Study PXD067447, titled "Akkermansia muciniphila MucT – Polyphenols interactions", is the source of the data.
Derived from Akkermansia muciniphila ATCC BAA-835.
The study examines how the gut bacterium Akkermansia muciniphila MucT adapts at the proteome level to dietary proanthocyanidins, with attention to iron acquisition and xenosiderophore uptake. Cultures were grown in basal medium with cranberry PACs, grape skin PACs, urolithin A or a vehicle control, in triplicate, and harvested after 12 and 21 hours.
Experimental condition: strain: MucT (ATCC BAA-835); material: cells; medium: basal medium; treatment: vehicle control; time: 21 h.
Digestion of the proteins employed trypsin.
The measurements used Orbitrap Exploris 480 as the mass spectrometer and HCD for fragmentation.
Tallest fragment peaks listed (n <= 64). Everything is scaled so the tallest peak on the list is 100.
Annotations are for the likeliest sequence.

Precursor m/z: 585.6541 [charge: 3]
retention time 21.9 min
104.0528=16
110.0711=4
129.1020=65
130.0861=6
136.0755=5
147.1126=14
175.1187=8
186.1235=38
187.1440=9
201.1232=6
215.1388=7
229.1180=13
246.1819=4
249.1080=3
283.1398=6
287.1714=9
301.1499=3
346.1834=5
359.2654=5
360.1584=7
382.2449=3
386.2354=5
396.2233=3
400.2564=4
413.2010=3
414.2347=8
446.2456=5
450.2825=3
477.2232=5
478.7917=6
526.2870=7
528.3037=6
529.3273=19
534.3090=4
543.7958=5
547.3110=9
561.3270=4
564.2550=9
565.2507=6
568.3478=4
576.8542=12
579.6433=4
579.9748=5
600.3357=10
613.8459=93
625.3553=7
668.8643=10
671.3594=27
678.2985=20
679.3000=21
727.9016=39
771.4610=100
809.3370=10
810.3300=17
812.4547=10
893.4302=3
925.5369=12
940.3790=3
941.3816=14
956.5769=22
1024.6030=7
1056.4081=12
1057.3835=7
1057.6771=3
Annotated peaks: 175.1187 -> y(1) +R; 613.8459 -> y(11)^2; 671.3594 -> y(12)^2 +D; 727.9016 -> y(13)^2 +L; 528.3037 -> y(14)^3 +K; 547.3110 -> y(15)^3 +G; 301.1499 -> b(3) +DGK; 414.2347 -> b(4) +L; 283.1398 -> b(3)-H2O; 396.2233 -> b(4)-H2O; 579.6433 -> prec-H2O^3; 579.9748 -> prec-NH3^3
Best candidate: DGKLDPVIGRASEIER (90%)
PTMs: none
Chemical formula: C74H127N23O26
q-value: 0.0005
From protein: ATPase AAA-2 domain protein (Amuc_0059, B2ULB6)
Protein's organism: Akkermansia muciniphila
Measured neutral mass: 1753.940 Da
Probably co-isolated: LTGKPLSDLVK [z=2] - 147.1126 -> y(1); 215.1388 -> b(2); 246.1819 -> y(2); 359.2654 -> y(3); 400.2564 -> b(4); 561.3270 -> y(5); 771.4610 -> y(7); 812.4547 -> b(8); 925.5369 -> b(9); 956.5769 -> y(9); 1024.6030 -> b(10)